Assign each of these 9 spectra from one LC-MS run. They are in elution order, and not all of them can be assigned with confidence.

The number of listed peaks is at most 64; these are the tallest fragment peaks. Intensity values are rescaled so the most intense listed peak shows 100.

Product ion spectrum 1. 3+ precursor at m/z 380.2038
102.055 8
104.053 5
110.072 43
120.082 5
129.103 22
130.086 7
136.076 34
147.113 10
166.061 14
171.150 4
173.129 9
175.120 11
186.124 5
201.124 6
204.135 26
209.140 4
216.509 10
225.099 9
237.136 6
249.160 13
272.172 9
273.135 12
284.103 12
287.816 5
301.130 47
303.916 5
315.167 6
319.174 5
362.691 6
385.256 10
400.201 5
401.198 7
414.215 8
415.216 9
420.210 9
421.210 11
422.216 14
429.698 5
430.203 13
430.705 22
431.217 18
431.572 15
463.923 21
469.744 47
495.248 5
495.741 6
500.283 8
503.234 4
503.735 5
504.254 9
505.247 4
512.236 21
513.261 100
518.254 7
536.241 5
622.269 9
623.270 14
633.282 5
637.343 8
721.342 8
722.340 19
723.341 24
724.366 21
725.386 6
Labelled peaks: 175.120 y1; 272.172 y2; 385.256 y3; 500.283 y4; 637.343 y5; 319.174 y5^2+; 724.366 y6; 362.691 y6^2+; 431.217 y7^2+; 287.816 y7^3+; 414.215 b3; 422.216 y7-18^2+; 249.160 a2; 110.072 imm(H); 136.076 imm(Y)
What it could be:
  LYHSHDLPR isolated at M+1 (prob. 0.90)

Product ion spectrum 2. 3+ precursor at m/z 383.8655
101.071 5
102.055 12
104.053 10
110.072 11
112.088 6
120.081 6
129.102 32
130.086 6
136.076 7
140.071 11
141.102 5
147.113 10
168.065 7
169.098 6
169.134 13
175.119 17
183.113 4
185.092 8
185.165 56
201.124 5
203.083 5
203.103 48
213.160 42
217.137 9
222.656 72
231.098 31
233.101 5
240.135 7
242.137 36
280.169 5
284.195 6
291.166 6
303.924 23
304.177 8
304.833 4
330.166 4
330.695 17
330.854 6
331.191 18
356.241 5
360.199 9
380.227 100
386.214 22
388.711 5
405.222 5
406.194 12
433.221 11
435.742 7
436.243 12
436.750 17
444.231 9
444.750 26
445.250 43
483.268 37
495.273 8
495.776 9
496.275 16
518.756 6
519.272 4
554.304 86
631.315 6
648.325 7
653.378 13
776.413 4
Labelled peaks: 147.113 y1; 291.166 y3; 406.194 y4; 519.272 y5; 648.325 y6; 776.413 y7; 388.711 y7^2+; 518.756 y9^2+; 631.315 b5; 129.102 y1-18; 130.086 y1-17; 444.231 y8-18^2+; 217.137 a2; 102.055 imm(E); 104.053 imm(M)
What it could be:
  LMEKEIN[Deamidated]GSK (prob. 0.90)

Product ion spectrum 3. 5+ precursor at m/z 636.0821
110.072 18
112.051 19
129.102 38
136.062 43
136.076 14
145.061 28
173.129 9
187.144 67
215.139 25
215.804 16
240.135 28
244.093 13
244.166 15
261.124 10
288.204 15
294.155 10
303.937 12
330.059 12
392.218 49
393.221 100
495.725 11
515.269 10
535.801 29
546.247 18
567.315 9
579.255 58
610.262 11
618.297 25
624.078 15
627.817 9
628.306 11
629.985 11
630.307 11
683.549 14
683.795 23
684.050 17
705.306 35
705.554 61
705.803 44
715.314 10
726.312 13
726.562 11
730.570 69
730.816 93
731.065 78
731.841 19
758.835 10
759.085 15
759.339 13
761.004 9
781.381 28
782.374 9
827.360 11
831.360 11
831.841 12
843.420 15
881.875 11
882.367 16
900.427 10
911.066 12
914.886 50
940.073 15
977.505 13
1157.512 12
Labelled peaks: 244.166 y2; 900.427 y8; 1157.512 y10; 579.255 y10^2+; 914.886 y15^2+; 610.262 y15^3+; 215.139 b2; 129.102 y1-18; 187.144 a2; 110.072 imm(H); 136.076 imm(Y)
What it could be:
  TLTSGGHAEHEGK[Carbamyl]PYC[Carbamidomethyl]NHPC[Carbamidomethyl]YSAMFGPK (prob. 0.10)
  [Carbamyl]-TLTSGGHAEHEGKPYC[Carbamidomethyl]NHPC[Carbamidomethyl]YSAMFGPK (prob. 0.10)
  something unlisted (prob. 0.80)
Same sequence; the site is what is uncertain.

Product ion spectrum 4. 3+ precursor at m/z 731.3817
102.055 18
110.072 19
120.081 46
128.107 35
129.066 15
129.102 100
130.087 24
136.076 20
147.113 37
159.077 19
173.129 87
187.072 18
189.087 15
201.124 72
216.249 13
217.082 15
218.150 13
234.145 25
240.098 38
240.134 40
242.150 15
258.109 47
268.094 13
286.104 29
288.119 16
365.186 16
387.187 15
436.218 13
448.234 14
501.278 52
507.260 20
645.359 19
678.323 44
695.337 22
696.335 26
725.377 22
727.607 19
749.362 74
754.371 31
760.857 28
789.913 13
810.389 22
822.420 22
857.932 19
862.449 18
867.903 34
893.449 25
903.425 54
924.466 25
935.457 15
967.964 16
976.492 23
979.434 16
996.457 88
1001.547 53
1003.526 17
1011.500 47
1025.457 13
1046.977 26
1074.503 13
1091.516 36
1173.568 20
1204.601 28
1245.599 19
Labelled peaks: 147.113 y1; 645.359 y7; 1001.547 y10; 501.278 y10^2+; 789.913 y15^2+; 387.187 b3; 979.434 b8; 129.102 y1-18; 130.087 y1-17; 240.134 b2-18; 1074.503 b9-18; 1173.568 b10-18; 102.055 a1; 725.377 parent-18^3+; 136.076 imm(Y)
What it could be:
  EKENLSYDLVPMKN[Deamidated]GGVGIK (prob. 0.75)
  something unlisted (prob. 0.25)

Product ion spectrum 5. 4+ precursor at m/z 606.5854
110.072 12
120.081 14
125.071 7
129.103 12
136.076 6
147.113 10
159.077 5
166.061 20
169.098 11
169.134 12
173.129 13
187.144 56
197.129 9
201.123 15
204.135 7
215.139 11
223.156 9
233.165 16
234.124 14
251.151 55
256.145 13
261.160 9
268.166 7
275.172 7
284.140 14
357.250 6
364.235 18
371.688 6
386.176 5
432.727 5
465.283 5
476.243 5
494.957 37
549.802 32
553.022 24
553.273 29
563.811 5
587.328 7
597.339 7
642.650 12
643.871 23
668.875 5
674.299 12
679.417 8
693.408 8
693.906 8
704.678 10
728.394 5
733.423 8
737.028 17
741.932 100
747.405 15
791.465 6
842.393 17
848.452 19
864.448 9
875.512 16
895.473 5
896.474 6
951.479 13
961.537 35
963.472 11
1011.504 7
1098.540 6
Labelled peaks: 147.113 y1; 357.250 y3; 679.417 y6; 587.328 y10^2+; 643.871 y11^2+; 693.408 y12^2+; 741.932 y13^2+; 494.957 y13^3+; 791.465 y14^2+; 875.512 y16^2+; 201.123 b2; 674.299 b7; 842.393 b9; 129.103 y1-18; 733.423 y13-17^2+; 864.448 b17-17^2+; 173.129 a2; 268.166 int(PAV); 110.072 imm(H); 693.906 y12^2+ 13C
What it could be:
  LSSAEGEPAVPVLSNHRPPQPLK (prob. 0.90)

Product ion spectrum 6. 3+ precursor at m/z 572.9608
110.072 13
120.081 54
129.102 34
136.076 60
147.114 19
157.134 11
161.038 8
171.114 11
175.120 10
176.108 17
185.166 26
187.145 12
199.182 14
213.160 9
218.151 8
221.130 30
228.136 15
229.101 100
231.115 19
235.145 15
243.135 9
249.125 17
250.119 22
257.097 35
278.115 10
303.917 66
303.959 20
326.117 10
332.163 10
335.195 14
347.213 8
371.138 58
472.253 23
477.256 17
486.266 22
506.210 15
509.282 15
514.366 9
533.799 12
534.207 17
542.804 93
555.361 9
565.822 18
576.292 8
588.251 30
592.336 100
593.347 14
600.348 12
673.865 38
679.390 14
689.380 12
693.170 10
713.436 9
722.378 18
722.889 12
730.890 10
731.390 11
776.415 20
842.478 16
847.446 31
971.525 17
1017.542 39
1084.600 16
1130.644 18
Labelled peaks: 147.114 y1; 335.195 y3; 472.253 y4; 600.348 y5; 713.436 y6; 842.478 y7; 971.525 y8; 486.266 y8^2+; 1084.600 y9; 542.804 y9^2+; 592.336 y10^2+; 673.865 y11^2+; 730.890 y12^2+; 257.097 b2; 371.138 b3; 534.207 b4; 129.102 y1-18; 477.256 y8-18^2+; 533.799 y9-18^2+; 722.378 y12-17^2+; 229.101 a2; 506.210 a4; 185.166 int(VL-28); 213.160 int(VL); 228.136 int(LN); 243.135 int(LE); 250.119 int(NY-28); 278.115 int(NY); 110.072 imm(H); 136.076 imm(Y); 731.390 y12^2+ 13C
What it could be:
  C[Pyro-carbamidomethyl]LNYVLEELKHSTK (prob. 0.75)
  something unlisted (prob. 0.25)

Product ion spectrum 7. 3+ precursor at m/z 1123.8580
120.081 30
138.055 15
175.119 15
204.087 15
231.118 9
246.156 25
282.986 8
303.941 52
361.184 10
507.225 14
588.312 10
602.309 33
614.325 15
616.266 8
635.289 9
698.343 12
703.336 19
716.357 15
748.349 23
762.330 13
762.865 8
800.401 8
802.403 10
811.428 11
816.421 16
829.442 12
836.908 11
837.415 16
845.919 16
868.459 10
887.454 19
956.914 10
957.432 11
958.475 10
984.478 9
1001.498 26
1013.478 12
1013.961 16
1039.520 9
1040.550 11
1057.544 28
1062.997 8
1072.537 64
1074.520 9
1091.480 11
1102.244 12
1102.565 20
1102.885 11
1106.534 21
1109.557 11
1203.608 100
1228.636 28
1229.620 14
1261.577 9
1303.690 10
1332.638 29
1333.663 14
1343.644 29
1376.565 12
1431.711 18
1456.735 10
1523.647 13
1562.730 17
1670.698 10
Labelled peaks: 175.119 y1; 246.156 y2; 361.184 y3; 588.312 y5; 703.336 y6; 816.421 y7; 887.454 y8; 1001.498 y9; 1072.537 y10; 1228.636 y12; 1343.644 y13; 1456.735 y14; 868.459 b8; 1261.577 b11; 1523.647 b13; 762.330 b13^2+; 956.914 b16^2+; 1013.478 b17^2+; 984.478 y9-17; 120.081 imm(F)
What it could be:
  VGPDTERIYDDDFFQNLDGVANALDNIDAR isolated at M+1 (prob. 0.50)
  VGPDTERIYDDDFFQN[Deamidated]LDGVANALDNIDAR (prob. 0.30)
  VGPDTERIYDDDFFQ[Deamidated]NLDGVANALDNIDAR (prob. 0.05)

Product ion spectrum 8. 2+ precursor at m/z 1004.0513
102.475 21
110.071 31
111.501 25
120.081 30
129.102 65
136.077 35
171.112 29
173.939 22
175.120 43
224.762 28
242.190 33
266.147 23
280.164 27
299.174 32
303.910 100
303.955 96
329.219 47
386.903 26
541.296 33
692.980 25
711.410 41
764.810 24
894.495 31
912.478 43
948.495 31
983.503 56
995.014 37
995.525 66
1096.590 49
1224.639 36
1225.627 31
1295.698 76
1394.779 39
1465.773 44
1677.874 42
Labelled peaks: 175.120 y1; 912.478 y7; 983.503 y8; 1096.590 y9; 1224.639 y10; 1295.698 y11; 1394.779 y12; 1465.773 y13; 1677.874 y15; 242.190 b2; 329.219 b3; 541.296 b5; 711.410 b7; 171.112 int(AV); 299.174 int(VAQ); 120.081 imm(F)
What it could be:
  KLSPDAVAQLAFQMAFLR isolated at M+1 (prob. 0.99)

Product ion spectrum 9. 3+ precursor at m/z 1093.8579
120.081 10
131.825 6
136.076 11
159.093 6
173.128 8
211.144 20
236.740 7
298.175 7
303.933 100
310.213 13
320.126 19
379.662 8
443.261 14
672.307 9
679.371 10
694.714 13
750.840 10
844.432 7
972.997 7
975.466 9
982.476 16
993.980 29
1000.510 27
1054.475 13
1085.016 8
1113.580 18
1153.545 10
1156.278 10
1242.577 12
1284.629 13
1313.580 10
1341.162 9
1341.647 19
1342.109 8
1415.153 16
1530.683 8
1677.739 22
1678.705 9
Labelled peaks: 982.476 y9; 1242.577 y11; 1313.580 y12; 975.466 y18^2+; 1284.629 y24^2+; 1341.647 y25^2+; 1415.153 y26^2+; 320.126 b3-18; 120.081 imm(F); 136.076 imm(Y)
What it could be:
  YSSIFNALFTN[Deamidated]AHGESLLAEMGC[Carbamidomethyl]YGLGVTR (prob. 0.40)
  YSSIFN[Deamidated]ALFTNAHGESLLAEMGC[Carbamidomethyl]YGLGVTR (prob. 0.10)
  YSSIFNALFTNAHGESLLAEMGC[Carbamidomethyl]YGLGVTR isolated at M+1 (prob. 0.05)
  something unlisted (prob. 0.45)

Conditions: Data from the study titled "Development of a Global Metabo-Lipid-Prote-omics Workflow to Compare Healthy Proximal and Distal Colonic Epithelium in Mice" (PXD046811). Species: Mus musculus. Conditions of this sample: genotype: wild type; health: healthy. enzyme=trypsin. Instrument: Q Exactive HF-X; fragmentation: HCD.